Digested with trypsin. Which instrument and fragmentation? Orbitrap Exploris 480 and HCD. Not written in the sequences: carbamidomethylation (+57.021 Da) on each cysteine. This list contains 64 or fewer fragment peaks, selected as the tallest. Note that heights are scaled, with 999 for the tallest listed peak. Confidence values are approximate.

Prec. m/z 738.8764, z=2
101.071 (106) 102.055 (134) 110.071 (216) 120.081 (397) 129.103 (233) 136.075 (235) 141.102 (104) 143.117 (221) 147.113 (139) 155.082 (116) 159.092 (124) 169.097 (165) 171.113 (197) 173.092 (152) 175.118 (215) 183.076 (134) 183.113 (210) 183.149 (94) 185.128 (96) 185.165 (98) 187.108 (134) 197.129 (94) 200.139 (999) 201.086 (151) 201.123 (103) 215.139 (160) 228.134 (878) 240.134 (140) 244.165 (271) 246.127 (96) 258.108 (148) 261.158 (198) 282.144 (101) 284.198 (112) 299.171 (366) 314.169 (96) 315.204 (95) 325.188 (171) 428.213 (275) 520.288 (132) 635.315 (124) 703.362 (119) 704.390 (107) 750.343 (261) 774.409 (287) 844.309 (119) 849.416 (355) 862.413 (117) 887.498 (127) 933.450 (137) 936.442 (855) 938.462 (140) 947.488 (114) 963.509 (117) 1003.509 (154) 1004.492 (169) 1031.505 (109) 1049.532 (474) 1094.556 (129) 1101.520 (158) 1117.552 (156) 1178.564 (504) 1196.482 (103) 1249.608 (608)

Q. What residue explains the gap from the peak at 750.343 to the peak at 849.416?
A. The spacing of 99.073 matches valine (V), whose residue mass is 99.068.

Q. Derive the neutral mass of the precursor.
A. 1475.738 Da. Working: subtract the proton mass 1.00728 from the m/z, then multiply by 2.

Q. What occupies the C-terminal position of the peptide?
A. It is arginine (R).

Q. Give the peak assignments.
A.
175.12: y1
520.29: y4
635.32: y5
750.34: y6
849.42: y7
936.44: y8
1049.53: y9
1178.56: y10
1249.61: y11
228.13: b2
299.17: b3
428.21: b4
282.14: b3-NH3
200.14: a2
169.10: internal-SV-H2O
173.09: internal-AE-CO
183.08: internal-AE-H2O
183.11: internal-LS-H2O
185.13: internal-LA
187.11: internal-SV
201.09: internal-AE
201.12: internal-LS
314.17: internal-LAE
102.06: Imm-E

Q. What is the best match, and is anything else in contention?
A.
* NLAELSVDDIMTR: highly likely

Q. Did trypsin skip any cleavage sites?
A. Missed sites: 0.

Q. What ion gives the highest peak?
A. The peak at m/z 200.139 belongs to a2, i.e. the first 2 residues (NL), charge 1+, minus CO.

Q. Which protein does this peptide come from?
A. Arabinose 5-phosphate isomerase (kdsD, Q1MBW5, Rhizobium johnstonii), residues 269 to 281; the same sequence is also encoded elsewhere (other genes: 1).